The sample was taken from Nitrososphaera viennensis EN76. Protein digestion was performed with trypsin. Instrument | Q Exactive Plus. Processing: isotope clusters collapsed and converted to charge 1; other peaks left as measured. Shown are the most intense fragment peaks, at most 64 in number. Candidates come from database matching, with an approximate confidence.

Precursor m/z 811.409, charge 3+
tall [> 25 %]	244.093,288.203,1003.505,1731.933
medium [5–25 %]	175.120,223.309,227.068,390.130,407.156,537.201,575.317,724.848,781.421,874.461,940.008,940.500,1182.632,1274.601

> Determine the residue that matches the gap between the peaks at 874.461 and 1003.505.
The observed gap, 129.044, agrees with the residue mass of glutamate (E), 129.043.

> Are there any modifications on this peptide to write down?
No.

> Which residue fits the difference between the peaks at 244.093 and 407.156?
The interval measures 163.063 and matches tyrosine (Y), residue mass 163.063.

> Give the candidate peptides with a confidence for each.
QDYFFGLYGPLKEGELTADIR (prob. 0.99)

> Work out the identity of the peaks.
175.120 y1; 227.068 b2-NH3; 244.093 b2; 288.203 y2; 390.130 b3-NH3; 407.156 b3; 537.201 b4-NH3; 575.317 y5; 781.421 y14++; 874.461 y8; 940.008 y17++; 1003.505 y9; 1731.933 y16

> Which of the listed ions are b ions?
b2 and b3.

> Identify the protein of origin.
Uncharacterized protein (NVIE_018730, A0A060HHQ8), residues 141 to 161.